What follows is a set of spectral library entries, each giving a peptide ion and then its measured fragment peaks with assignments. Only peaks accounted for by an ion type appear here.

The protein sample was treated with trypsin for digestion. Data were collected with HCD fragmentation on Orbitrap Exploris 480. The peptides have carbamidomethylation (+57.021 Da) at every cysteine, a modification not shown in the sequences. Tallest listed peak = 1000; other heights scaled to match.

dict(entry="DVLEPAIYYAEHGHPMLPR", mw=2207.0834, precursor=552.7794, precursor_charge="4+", mz=[102.055,110.071,136.075,175.119,187.107,215.103,282.180,328.184,613.350,654.321,735.852,792.394,807.427,876.432], rel_int=[104,101,523,157,1000,395,132,130,311,168,282,117,125,94], assignment=["imm E","imm H","imm Y","y1","a2","b2","internal PAI","b3","y5","y11²⁺","y12²⁺","y13²⁺","y7","y15²⁺"])
ID confidence: near certain, 99%

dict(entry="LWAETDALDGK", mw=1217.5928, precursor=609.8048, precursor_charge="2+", mz=[129.102,147.113,159.092,186.123,272.175,300.170,319.160,503.283,719.356,848.402,919.430,1105.519], rel_int=[123,134,115,110,393,375,102,90,176,317,1000,117], assignment=["y1-H2O","y1","imm W","y2-H2O","a2","b2","y3","y5","y7","y8","y9","y10"])
ID confidence: near certain, 99%

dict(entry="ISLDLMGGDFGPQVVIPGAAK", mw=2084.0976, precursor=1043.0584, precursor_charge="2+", mz=[201.123,218.149,226.118,229.117,297.155,316.149,342.201,346.208,360.158,411.223,429.234,443.260,514.325,524.308,542.321,556.344,673.358,754.487,902.425,979.590,1036.612,1049.499,1106.510,1183.679,1298.718,1355.735,1412.751,1430.696,1529.761,1543.790,1642.859], rel_int=[61,43,29,25,56,75,32,42,30,72,202,1000,44,26,33,187,36,28,41,91,142,29,24,84,32,66,262,35,40,128,30], assignment=["b2","y2","internal PQ","internal LD","internal PGAA","internal SLD","internal LDL","y4","internal DLM","b4-H2O","b4","y5","a5","b5-H2O","b5","y6","b6","y8","b9","y10","y11","b10","b11","y12","y13","y14","y15","b14","b15","y16","b16"])
ID confidence: near certain, 98%